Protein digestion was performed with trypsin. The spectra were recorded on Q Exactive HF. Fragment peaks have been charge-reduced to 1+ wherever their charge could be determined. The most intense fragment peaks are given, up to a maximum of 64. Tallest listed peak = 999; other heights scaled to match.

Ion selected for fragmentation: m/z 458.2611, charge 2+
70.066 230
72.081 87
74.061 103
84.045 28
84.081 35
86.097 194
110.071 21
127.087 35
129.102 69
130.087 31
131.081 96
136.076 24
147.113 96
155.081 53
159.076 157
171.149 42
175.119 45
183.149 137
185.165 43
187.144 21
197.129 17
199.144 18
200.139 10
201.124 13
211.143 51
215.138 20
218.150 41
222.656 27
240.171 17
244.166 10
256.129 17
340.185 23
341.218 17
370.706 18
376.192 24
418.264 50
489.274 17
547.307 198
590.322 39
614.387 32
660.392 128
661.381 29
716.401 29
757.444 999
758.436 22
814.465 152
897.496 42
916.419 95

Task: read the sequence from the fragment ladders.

Charge 2+ and m/z 458.2611 put the neutral mass of the precursor at 914.508 Da.

Series: y; read from: C-terminus; start: water plus a proton (19.018):
y1 147.113: +128.095 = K
y2 218.150: +71.037 = A
y4 418.264: +200.114 = a gap consistent with L/I + S, or T + V
y5 547.307: +129.043 = E
y6 660.392: +113.085 = L/I
y7 757.444: +97.052 = P
y8 814.465: +57.021 = G
Step from the final y ion to the whole peptide (MH+): 101.05 = T

b ladder, read from the N-terminal end, beginning with a proton (1.007):
b2 159.076: +158.069 = a gap consistent with A + S, or G + T
b3 256.129: +97.053 = P

These steps get as far as TGPLE[200.114]AK, leaving the gaps open. L stands for leucine or isoleucine, which have the same mass.

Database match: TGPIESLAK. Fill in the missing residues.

SL weighs 200.116, for the gap of 200.114.
Peptide mass: 914.507 Da (calculated).

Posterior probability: 0.99
Annotation: y1 +K at 147.113, y2 +A at 218.150, y4 +SL at 418.264, y5 +E at 547.307, y6 +I at 660.392, y7 +P at 757.444, y8 +G at 814.465, b2 +TG at 159.076, b3 +P at 256.129, y1-H2O at 129.102, y1-NH3 at 130.087, y2-H2O at 200.139, y2-NH3 at 201.124, a1 at 74.061, a2 at 131.081, int GP-CO at 127.087, int GP at 155.081, int PI-CO at 183.149, int PI at 211.143, int PIE at 340.185, P immonium at 70.066, E-H2O immonium at 84.045, K-NH3 immonium at 84.081, L/I immonium at 86.097